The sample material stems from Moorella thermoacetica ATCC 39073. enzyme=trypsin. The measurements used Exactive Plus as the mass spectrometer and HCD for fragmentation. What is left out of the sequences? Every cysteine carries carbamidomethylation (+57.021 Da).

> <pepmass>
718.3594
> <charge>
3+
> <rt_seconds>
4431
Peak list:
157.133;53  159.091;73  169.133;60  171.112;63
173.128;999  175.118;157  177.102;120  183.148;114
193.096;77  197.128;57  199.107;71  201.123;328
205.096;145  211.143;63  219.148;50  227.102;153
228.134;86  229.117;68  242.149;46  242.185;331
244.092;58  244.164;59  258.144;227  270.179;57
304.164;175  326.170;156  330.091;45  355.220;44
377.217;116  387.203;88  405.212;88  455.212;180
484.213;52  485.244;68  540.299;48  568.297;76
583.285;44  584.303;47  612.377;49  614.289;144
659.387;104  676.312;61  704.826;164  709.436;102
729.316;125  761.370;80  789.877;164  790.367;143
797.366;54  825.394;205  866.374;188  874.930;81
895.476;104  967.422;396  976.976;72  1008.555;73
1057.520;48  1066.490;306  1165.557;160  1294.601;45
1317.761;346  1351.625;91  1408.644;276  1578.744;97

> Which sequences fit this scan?
TVGFVAGLGGEVVTHDEFYR
Probability correct: 0.99

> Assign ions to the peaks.
a(2)+: 173.13
y(7)+: 967.42
b(2)+: 201.12
y(8)+: 1066.49
y(12)+: 1408.64
b(3)+: 258.14
y(15)++: 825.39
y(6)+: 866.37
internal VGF: 304.16
y(14)++: 789.88
y(12)++: 704.83
y(9)+: 1165.56
y(1)+: 175.12
internal GF: 205.10
y(4)+: 614.29
y(5)+: 729.32
internal GF-CO: 177.10
a(4)+: 377.22
y(14)+: 1578.74
y(11)+: 1351.63
b(4)-H2O+: 387.20
b(4)+: 405.21
internal VAG: 228.13
y(16)++: 874.93
y(13)++: 761.37
y(18)++: 976.98
internal EV: 229.12
y(3)+: 485.24
internal VA: 171.11
y(11)++: 676.31
internal GGE: 244.09
y(7)++: 484.21
internal AGL: 242.15
y(10)+: 1294.60
y(9)++: 583.29

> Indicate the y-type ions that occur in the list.
y1, y3, y4, y5, y6, y7, y8, y9, y10, y11, y12, y13, y14, y15, y16 and y18.